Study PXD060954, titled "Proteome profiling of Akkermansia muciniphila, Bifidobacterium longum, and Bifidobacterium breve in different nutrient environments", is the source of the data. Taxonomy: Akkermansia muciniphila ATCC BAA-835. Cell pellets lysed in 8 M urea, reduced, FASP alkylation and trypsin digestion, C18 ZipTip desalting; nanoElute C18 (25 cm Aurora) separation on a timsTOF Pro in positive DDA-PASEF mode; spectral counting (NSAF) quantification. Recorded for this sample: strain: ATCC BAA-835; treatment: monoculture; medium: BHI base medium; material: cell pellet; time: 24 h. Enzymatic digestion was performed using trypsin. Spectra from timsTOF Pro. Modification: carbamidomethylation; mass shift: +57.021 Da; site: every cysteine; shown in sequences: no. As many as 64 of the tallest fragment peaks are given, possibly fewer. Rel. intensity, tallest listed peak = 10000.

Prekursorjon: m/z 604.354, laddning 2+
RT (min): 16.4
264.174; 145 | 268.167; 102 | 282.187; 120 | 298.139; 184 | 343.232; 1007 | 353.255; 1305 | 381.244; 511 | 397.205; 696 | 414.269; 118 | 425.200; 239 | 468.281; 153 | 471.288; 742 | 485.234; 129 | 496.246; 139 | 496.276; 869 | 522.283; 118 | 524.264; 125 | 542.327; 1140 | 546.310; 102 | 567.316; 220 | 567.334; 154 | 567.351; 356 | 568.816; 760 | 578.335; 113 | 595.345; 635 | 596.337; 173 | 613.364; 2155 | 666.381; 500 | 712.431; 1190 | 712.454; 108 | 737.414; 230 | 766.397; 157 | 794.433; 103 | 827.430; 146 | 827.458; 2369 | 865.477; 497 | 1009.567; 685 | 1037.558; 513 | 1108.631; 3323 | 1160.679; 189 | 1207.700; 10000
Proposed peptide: VVS(-h2o)LDVAAGAPVK - 0.85; alternatively none of these - 0.15
Mods: dehydration on S3
Elemental formula: C55H94N14O16
Calculated monoisotopic mass: 1206.6972 Da
Intensity explained: 90%
Cleavages seen: 10 of 12
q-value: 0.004
Protein's organism: Akkermansia muciniphila
Observed mass: 1206.693 Da
Peak identities:
b3 268.167
internal-S(-h2o)LD 298.139
y3 343.232
a4 353.255
b4 381.244
internal-VS(-h2o)LD 397.205
y4 414.269
a5 468.281
y5 471.288
b5 496.276
y6 542.327
y12-NH3++ 546.310
a6 567.351
b6 595.345
y7-NH3 596.337
y7 613.364
b7 666.381
y8 712.431
b8 737.414
b9 794.433
y9 827.458
b10 865.477
y11 1009.567
y12 1108.631
parent 1207.700